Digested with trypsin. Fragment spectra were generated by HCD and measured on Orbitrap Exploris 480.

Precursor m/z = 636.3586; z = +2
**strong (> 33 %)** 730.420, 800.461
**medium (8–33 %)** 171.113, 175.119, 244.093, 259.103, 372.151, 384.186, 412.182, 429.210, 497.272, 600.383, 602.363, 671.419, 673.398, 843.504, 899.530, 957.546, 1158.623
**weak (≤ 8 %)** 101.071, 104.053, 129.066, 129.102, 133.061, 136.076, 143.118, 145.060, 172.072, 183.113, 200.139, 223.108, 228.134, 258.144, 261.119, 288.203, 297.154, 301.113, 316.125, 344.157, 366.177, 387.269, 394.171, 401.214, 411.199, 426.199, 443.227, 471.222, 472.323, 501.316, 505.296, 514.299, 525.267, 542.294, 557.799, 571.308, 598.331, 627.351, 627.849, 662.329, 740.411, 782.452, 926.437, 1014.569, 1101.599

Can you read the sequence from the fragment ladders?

The 2+ precursor ion, m/z 636.3586, has neutral mass 1270.703 Da.

y series | from C-terminus | start H2O + H+ (19.018):
y1 175.119: +156.101 = R
y2 288.203: +113.084 = L/I
y3 387.269: +99.066 = V
y4 501.316: +114.047 = N
y5 602.363: +101.047 = T
y6 673.398: +71.035 = A
y7 730.420: +57.022 = G
y8 843.504: +113.084 = L/I
y9 957.546: +114.042 = N
y10 1014.569: +57.023 = G
y11 1101.599: +87.030 = S
y12 1158.623: +57.024 = G
Mass difference, last y ion to MH+: 113.09 = L/I

b series from the N-terminal end, starting value H+ (1.007):
b2 171.113: +170.106 = a mass that would fit A + V, or G + L/I
b3 258.144: +87.031 = S
b5 429.210: +171.066 = a mass that would fit G + N
b6 542.294: +113.084 = L/I

Peptide match IGSGNIGATNVLR; calc. mass 1270.699 Da. The masses do not tell L from I, so that choice is not read from the ladders.

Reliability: 0.99
Peaks accounted for: 101.071: int. GA-CO; 129.066: int. GA; 143.118: a2; 145.060: int. GS; 171.113: b2; 172.072: int. GN; 175.119: y1; 200.139: int. NI-CO; 228.134: int. NI; 258.144: b3; 259.103: int. SGN; 288.203: y2; 297.154: b4-H2O; 316.125: int. GSGN; 344.157: int. GATN; 387.269: y3; 401.214: a5; 411.199: b5-H2O; 412.182: b5-NH3; 429.210: b5; 501.316: y4; 514.299: a6; 525.267: b6-NH3; 542.294: b6; 602.363: y5; 627.351: p-H2O^2; 627.849: p-NH3^2; 673.398: y6; 730.420: y7; 843.504: y8; 957.546: y9; 1014.569: y10; 1101.599: y11; 1158.623: y12